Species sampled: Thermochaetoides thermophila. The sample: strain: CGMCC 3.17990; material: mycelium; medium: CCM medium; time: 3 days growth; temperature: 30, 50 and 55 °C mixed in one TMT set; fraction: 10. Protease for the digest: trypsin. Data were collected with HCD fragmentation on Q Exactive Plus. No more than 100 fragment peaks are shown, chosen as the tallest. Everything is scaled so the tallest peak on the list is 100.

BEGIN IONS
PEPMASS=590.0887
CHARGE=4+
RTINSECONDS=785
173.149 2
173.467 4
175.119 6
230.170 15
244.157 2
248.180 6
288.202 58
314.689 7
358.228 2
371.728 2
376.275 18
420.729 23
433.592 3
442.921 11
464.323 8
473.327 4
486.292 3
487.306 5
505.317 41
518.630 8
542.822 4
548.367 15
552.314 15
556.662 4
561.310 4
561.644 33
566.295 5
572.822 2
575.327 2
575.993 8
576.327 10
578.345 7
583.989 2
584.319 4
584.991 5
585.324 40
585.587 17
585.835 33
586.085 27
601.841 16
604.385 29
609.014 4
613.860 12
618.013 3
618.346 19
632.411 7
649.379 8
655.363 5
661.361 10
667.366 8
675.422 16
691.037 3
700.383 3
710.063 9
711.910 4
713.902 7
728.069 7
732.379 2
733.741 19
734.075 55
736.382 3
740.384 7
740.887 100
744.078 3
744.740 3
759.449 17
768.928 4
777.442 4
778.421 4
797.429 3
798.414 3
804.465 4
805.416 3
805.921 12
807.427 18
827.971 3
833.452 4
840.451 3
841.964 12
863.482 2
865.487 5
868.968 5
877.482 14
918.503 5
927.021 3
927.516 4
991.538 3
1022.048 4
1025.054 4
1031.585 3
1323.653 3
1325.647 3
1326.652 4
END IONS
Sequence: [TMT6plex]-QNRPDK[TMT6plex]ELNEAVEK[TMT6plex] (firm, 99%)
Modified residues: a TMT 6/10/11-plex tag on the N-terminus, a TMT 6/10/11-plex tag on K6 and a TMT 6/10/11-plex tag on K14
Chemical formula: C93[13C]12H176N25[15N]3O32
Theoretical neutral mass: 2356.3319 Da
Intensity explained: 47%
Protein match: protein-ribulosamine 3-kinase (CTHT_0007490, G0RYQ2)
Position in protein: 165-178
Taxon: Chaetomium thermophilum
Stretches of unproven order: N2-R3, P4-D5, K6-E7
Explained peaks: 376.275 is y1; 505.317 is y2; 604.385 is y3; 675.422 is y4; 804.465 is y5; 918.503 is y6; 1031.585 is y7; 759.449 is y9²⁺; 865.487 is y11²⁺; 358.228 is b1; 314.689 is b3²⁺; 840.451 is b5; 420.729 is b5²⁺; 442.921 is b7³⁺; 777.442 is b9²⁺; 518.630 is b9³⁺; 841.964 is b10²⁺; 561.644 is b10³⁺; 877.482 is b11²⁺; 585.324 is b11³⁺; 927.021 is b12²⁺; 618.346 is b12³⁺; 991.538 is b13²⁺; 661.361 is b13³⁺; 487.306 is y2-H2O; 244.157 is y2-H2O²⁺; 655.363 is b7-NH3²⁺; 711.910 is b8-NH3²⁺; 768.928 is b9-NH3²⁺; 833.452 is b10-NH3²⁺; 868.968 is b11-NH3²⁺; 585.587 is precursor-H2O⁴⁺; 585.835 is precursor-NH3⁴⁺; 230.170 is whole tag; 586.085 is precursor-NH3⁴⁺ 13C; 927.516 is b12²⁺ 13C